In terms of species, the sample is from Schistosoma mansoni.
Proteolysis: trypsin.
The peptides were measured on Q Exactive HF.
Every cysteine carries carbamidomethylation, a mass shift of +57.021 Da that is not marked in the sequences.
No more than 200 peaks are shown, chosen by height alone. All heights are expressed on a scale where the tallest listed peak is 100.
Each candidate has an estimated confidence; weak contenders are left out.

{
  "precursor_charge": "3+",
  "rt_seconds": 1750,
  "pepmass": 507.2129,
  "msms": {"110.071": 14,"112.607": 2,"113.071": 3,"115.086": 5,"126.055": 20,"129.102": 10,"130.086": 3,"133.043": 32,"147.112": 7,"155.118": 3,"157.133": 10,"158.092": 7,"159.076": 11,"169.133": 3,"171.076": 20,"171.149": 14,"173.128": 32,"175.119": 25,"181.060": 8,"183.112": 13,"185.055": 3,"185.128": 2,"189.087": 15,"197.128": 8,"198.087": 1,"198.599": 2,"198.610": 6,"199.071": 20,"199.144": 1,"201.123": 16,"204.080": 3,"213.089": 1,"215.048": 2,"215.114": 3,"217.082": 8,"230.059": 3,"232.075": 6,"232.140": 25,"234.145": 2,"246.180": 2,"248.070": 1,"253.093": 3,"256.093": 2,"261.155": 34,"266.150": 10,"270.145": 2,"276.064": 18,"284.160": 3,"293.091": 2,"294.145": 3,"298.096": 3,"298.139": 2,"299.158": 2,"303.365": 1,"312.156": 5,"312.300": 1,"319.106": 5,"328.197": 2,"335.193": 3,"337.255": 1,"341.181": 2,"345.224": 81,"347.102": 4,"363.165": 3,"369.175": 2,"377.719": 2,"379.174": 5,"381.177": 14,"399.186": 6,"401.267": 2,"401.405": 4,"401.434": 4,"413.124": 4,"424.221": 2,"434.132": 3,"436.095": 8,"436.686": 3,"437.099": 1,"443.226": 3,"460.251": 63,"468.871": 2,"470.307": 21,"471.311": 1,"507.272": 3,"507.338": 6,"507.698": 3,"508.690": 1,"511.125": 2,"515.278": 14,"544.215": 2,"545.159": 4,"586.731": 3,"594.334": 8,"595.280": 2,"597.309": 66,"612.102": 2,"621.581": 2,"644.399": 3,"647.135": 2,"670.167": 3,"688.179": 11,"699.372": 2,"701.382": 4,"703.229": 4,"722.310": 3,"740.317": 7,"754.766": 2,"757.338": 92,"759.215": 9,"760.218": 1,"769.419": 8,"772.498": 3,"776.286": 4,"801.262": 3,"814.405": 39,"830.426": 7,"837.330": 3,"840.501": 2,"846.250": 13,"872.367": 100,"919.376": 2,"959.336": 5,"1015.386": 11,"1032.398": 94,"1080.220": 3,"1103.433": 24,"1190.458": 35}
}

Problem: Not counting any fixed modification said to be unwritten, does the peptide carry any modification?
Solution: Nope.

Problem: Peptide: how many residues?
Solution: Its length is 13 residues.

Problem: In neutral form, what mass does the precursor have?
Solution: In daltons, 1518.617, from (m/z − 1.00728) × 3.

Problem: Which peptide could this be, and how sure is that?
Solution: ESLSACDCHDLGR - 99%

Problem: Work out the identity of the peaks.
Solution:
175.119 → y(1)
232.140 → y(2)
345.224 → y(3)
460.251 → y(4)
597.309 → y(5)
299.158 → y(5)²⁺
757.338 → y(6)
379.174 → y(6)²⁺
872.367 → y(7)
436.686 → y(7)²⁺
1032.398 → y(8)
1103.433 → y(9)
1190.458 → y(10)
217.082 → b(2)
158.092 → y(1)-NH3
215.114 → y(2)-NH3
328.197 → y(3)-NH3
443.226 → y(4)-NH3
740.317 → y(6)-NH3
586.731 → y(10)-H2O²⁺
199.071 → b(2)-H2O
312.156 → b(3)-H2O
399.186 → b(4)-H2O
189.087 → a(2)
159.076 → int(SA)
173.128 → int(SL-CO)
183.112 → int(SL-H2O)
201.123 → int(SL)
204.080 → int(AC-CO)
232.075 → int(AC)
248.070 → int(CD-CO)
253.093 → int(HD)
276.064 → int(CD)
298.096 → int(CH)
319.106 → int(SAC)
347.102 → int(ACD)
413.124 → int(DCH)
434.132 → int(SACD)
436.095 → int(CDC)
110.071 → imm(H)
133.043 → imm(C(cam))
437.099 → int(CDC) isotope